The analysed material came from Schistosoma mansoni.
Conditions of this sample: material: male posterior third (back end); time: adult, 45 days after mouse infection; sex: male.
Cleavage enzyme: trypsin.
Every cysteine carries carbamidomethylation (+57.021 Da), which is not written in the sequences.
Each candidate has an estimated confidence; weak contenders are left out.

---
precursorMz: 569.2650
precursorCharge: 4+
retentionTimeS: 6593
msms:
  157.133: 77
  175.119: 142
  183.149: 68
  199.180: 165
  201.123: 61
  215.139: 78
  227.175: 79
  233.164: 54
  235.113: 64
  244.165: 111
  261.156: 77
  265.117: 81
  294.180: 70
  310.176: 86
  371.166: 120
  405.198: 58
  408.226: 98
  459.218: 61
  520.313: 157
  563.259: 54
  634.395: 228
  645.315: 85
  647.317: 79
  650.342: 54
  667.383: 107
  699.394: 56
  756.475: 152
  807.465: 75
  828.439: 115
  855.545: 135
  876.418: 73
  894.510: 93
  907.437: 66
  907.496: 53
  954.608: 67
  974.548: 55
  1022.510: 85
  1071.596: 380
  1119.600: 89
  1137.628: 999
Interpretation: YETEHNNGVAHFLEHMAFK, 60%
Measured neutral mass: 2273.031 Da
Fragment matches: 265.12 [a2], 294.18 [y2], 876.42 [y15^2+], 1022.51 [y8]